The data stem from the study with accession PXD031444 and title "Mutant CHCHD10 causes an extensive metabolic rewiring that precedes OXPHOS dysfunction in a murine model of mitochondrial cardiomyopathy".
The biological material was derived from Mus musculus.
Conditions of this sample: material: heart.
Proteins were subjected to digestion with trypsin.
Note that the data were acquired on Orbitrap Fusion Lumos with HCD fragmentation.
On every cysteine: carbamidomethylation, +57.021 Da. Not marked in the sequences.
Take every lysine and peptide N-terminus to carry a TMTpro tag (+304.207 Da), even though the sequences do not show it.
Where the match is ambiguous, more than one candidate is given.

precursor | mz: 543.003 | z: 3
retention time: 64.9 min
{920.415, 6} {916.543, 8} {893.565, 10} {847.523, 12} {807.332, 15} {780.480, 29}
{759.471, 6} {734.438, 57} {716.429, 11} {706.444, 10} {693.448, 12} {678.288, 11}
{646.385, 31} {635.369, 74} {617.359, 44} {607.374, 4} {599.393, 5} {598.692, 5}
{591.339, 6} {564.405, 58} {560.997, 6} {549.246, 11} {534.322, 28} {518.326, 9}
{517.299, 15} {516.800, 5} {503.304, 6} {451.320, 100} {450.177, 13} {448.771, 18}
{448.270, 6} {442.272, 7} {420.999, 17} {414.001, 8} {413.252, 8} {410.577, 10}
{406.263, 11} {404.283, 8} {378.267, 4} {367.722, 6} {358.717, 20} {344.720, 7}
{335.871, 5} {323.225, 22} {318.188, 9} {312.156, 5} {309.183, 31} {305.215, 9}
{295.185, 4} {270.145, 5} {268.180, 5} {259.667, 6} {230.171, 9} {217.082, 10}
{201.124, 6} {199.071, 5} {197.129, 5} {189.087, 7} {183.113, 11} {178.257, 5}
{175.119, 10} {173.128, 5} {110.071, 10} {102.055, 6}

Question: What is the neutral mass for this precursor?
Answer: A neutral mass of 1625.987 Da follows from (m/z − 1.00728) × 3.

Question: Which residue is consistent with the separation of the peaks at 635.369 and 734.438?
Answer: The spacing comes out at 99.069. That corresponds to valine (V), residue mass 99.068.

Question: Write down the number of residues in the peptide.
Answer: A total of 9 residues.

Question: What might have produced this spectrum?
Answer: TQTVLSELK
Probability correct: 99%

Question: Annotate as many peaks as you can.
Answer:
451.320: y(1)+
564.405: y(2)+
693.448: y(3)+
780.480: y(4)+
893.565: y(5)+
406.263: b(1)+
534.322: b(2)+
635.369: b(3)+
734.438: b(4)+
847.523: b(5)+
517.299: b(2)-NH3+
617.359: b(3)-H2O+
716.429: b(4)-H2O+
916.543: b(6)-H2O+
378.267: a(1)+
607.374: a(3)+
706.444: a(4)+
173.128: TV-CO internal
183.113: TV-H2O internal
189.087: SE-CO internal
199.071: SE-H2O internal
201.124: TV internal
217.082: SE internal
102.055: E immonium
305.215: cleaved tag

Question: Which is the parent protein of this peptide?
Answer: Sarcolemmal membrane-associated protein (Slmap, Q3URD3), residues 774 to 782.

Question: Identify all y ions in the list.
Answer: y1, y2, y3, y4 and y5.

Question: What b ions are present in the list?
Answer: b1, b2, b3, b4 and b5.